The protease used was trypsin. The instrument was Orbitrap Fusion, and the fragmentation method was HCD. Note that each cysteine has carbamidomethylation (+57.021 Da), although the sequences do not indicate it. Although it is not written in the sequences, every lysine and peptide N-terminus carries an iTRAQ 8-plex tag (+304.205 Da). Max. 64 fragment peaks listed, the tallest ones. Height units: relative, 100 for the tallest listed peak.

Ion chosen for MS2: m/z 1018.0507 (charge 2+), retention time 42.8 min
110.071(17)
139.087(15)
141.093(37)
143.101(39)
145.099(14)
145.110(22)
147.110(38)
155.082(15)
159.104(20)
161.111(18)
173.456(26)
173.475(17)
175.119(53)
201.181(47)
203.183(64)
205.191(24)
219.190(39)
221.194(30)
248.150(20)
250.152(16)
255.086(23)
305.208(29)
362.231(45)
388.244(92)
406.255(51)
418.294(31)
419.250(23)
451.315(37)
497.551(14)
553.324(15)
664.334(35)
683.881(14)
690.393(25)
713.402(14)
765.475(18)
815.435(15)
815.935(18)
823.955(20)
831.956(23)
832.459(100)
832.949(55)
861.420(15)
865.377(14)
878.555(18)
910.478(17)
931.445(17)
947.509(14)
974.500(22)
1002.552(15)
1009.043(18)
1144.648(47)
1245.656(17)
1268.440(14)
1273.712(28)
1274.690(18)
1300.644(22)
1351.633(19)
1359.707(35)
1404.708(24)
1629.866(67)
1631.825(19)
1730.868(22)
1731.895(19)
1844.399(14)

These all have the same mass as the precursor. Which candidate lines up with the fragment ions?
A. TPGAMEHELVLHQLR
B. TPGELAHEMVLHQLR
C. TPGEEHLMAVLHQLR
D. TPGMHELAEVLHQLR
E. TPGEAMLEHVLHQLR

Result: A, TPGAMEHELVLHQLR. b and y ions matched to peaks: 9 for A, 6 for B, 6 for C, 6 for D and 7 for E.

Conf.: near certain
Annotated peaks: y14 (1629.866), y1 (175.119), b1 (406.255), y9 (1144.648), y10 (1273.712), b13-NH3 (1730.868), y7 (878.555), parent-H2O++ (1009.043), y14++ M+1 (815.935), y6 (765.475), immonium H (110.071), y14++ (815.435), y4 (553.324)